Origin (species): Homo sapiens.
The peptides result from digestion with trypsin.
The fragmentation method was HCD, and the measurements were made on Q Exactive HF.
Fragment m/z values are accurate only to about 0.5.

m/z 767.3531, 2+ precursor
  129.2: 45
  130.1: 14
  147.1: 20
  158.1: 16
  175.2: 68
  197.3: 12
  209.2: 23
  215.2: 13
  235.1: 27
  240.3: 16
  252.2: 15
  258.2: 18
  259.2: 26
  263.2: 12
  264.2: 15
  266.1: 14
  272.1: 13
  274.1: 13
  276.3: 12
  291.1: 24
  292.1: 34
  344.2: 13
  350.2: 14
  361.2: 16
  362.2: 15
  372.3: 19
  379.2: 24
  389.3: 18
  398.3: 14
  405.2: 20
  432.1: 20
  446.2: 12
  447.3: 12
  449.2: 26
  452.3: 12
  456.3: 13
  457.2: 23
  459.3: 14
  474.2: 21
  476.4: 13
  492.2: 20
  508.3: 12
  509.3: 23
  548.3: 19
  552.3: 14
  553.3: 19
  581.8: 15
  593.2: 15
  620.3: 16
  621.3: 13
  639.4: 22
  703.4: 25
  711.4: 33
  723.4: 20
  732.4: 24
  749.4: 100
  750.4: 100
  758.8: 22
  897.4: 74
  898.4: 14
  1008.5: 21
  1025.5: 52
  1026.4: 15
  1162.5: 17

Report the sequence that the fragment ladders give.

With m/z 767.3531 and charge 2+, the precursor has a neutral mass of 1532.692 Da.

y ladder from the C-terminus, baseline water + proton = 19.018:
y1 175.2: +156.2 = R
y3 449.2: +274.0 = a gap that fits C(+57.02) + N, or H + H (order open)
y4 548.3: +99.1 = V
y5 711.4: +163.1 = Y
y6 897.4: +186.0 = W
y7 1025.5: +128.1 = K/Q
y8 1162.5: +137.0 = H
Delta mass, final y ion to intact peptide (MH+): 371.2 = unidentified residues

b-ion series, N-terminus onward, starting at 1.007 (a proton):
b2 258.2: +257.2 = a gap that fits A + W, or C(+57.02) + P, or E + K/Q, or R + T (order open)
b3 372.3: +114.1 = N
b4 509.3: +137.0 = H

Partial sequence: <gap 257.2>NH(K/Q)WYV<gap 274.0>R.

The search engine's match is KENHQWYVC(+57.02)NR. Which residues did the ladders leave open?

KE accounts for the 257.2 gap (calc. 257.138).
C(+57.02)N accounts for the 274.0 gap (calc. 274.074).
Total: 1532.694 Da calculated, 1532.692 Da from the precursor.

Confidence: high
Identified fragments:
* 158.1 = y1-NH3
* 175.2 = y1
* 258.2 = b2
* 272.1 = y2-NH3
* 344.2 = a3
* 372.3 = b3
* 449.2 = y3
* 492.2 = b4-NH3
* 509.3 = b4
* 548.3 = y4
* 581.8 = y8++
* 620.3 = b5-NH3
* 703.4 = y10++
* 711.4 = y5
* 897.4 = y6
* 898.4 = y6 13C
* 1025.5 = y7
* 1026.4 = y7 13C
* 1162.5 = y8